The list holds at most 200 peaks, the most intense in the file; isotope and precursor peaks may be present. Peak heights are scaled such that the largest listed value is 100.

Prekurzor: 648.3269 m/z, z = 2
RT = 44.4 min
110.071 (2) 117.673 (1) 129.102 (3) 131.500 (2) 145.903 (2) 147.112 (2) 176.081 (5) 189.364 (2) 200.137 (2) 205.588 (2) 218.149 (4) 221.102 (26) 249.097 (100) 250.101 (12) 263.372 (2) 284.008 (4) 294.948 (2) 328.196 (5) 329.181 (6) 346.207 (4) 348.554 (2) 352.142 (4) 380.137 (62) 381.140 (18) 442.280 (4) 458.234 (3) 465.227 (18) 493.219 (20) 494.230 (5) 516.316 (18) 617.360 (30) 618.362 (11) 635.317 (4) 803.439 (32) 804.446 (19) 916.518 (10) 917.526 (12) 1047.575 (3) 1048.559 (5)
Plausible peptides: {"[Gln->pyro-Glu]-QHMLWTGIQAK": "confident"}
Modified residues: cyclisation to pyroglutamate on the N-terminus
Error: -7.7 ppm
Cleavages seen: 8 of 10
Protein: DNA-directed RNA polymerase III subunit RPC5 (POLR3E, Q9NVU0)
Position in protein: 419-429
Measured neutral mass: 1294.639 Da
Order taken from the database: Q1-H2, G7-I8
Fragment annotation: 249.097: b2 | 380.137: b3 | 803.439: y7 | 617.360: y6 | 221.102: a2 | 493.219: b4 | 804.446: y7 isotope | 381.140: b3 isotope | 465.227: a4 | 516.316: y5 | 250.101: b2 isotope | 618.362: y6 isotope | 916.518: y8 | 329.181: y3-NH3 | 328.196: y3-H2O | 352.142: a3 | 218.149: y2 | 346.207: y3 | 129.102: y1-H2O | 200.137: y2-H2O | 147.112: y1 | 110.071: imm H

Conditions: Origin (species): Homo sapiens. Proteolysis was carried out with trypsin. How were the ions fragmented? By HCD.